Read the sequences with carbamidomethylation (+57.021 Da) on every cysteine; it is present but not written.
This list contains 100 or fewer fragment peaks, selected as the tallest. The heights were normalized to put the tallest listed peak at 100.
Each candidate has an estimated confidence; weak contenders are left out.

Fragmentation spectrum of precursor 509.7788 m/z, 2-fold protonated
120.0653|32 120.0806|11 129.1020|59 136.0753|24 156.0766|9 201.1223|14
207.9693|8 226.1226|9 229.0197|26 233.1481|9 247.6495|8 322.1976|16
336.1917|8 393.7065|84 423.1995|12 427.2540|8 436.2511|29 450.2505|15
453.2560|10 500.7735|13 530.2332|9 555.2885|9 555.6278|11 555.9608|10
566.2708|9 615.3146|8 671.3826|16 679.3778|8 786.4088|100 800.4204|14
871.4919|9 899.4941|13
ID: KRETGVDLT
Certainty: very likely
Precursor mass error: -2.4 ppm | Explained intensity: 50% | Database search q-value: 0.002 | Protein: Stress-70 protein, mitochondrial (HSPA9, P38646) | Organism: Homo sapiens | Precursor neutral mass: 1017.543 Da | Stretches of unproven order: K1-V6
Interpreted peaks:
ion	m/z
y1+	120.0653
y2+	233.1481
b6++	336.1917
b7++	393.7065
b8++	450.2505
precursor-H2O++	500.7735
b5-NH3+	555.2885
b6+	671.3826
b7+	786.4088
a8+	871.4919
b8+	899.4941

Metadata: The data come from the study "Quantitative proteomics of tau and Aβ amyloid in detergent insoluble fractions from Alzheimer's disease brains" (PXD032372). The material is from Homo sapiens. Sample details: material: frontal cortex; clinical group: Alzheimer's disease. Proteins were subjected to digestion with Lys-N. The instrument was Orbitrap Eclipse, and the fragmentation method was HCD.